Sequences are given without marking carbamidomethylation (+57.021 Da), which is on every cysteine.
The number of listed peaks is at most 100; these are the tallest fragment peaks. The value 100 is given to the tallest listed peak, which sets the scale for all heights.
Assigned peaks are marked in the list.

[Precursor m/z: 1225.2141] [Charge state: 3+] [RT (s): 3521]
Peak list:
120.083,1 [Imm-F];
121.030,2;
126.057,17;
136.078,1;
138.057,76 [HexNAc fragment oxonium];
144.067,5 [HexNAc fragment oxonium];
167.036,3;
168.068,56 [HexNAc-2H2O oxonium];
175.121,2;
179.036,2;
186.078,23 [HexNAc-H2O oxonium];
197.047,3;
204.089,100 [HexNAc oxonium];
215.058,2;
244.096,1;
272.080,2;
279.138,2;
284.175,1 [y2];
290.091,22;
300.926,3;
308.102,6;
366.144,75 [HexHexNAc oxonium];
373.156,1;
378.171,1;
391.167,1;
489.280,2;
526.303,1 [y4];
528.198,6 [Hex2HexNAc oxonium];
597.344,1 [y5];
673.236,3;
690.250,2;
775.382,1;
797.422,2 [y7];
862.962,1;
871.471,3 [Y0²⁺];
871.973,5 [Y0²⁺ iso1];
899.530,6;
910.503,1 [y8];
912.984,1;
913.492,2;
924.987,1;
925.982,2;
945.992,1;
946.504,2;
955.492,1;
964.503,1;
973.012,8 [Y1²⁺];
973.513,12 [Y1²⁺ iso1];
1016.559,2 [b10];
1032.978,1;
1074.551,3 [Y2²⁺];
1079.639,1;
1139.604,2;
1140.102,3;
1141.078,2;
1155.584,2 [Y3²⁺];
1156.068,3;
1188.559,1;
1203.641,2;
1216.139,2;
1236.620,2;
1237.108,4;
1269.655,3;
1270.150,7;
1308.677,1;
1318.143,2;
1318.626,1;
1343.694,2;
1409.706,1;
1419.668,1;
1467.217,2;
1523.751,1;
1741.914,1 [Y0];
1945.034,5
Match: GLGFNLTELAEAEIHK, glycosylated (about 1931 Da of glycan, composition uncertain), taking the precursor as the M+1 isotope peak 90%

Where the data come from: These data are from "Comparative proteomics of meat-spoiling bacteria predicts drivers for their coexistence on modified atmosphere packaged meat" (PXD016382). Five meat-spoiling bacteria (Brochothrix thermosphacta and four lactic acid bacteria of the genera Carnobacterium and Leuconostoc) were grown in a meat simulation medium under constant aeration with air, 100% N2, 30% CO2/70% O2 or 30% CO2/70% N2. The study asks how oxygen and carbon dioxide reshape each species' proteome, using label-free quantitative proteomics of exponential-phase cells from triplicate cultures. Sample conditions: material: bacterial cells; medium: meat simulation medium; time: exponential growth phase. Protease used: trypsin. Fragmentation was carried out by HCD, with Q Exactive HF-X as the instrument.